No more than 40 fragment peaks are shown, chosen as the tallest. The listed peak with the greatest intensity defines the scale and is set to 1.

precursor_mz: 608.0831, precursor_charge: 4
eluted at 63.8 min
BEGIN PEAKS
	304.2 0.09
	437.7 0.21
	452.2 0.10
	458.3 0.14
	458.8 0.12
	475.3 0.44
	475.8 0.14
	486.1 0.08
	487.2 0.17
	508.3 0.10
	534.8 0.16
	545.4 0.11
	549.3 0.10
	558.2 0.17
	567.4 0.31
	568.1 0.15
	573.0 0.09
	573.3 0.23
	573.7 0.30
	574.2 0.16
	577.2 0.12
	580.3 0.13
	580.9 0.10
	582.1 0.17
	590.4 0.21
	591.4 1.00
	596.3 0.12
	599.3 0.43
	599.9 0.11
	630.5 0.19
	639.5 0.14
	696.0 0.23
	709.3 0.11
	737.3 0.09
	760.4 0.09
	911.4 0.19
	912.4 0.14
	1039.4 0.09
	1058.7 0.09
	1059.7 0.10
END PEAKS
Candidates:
  (tmtpro)-LVK(tmtpro)PSGSLQDSC(cam)SWTR (99%)
Calculated monoisotopic mass: 2428.3030 Da
Precursor mass error: +0.1 ppm
Matched intensity: 27%
Backbone bonds with an ion: 7 of 15
Protein: Competence-like protein (KY5_2290, A0A291Q6Y2)
Protein's organism: Streptomyces formicae
Neutral mass: 2428.303 Da
Residues the ladder does not order: L1-K3, P4-S5, G6-S7, D10-S11, S13-R16
Annotated peaks: 475.3 = b3²⁺; 549.3 = y4; 567.4 = b5²⁺; 577.2 = y9²⁺; 639.5 = b7²⁺; 696.0 = b8²⁺; 709.3 = y5; 760.4 = b9²⁺; 911.4 = y7; 912.4 = y7 iso1; 1039.4 = y8

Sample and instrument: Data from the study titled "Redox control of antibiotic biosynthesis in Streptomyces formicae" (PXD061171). The sample comes from Streptomyces formicae. Experimental condition: material: whole-cell biomass; medium: SFM agar; time: 5 days growth. Digested with trypsin. The fragmentation method was CID, and the measurements were made on Orbitrap Eclipse. Fragment tolerance: 0.5 m/z.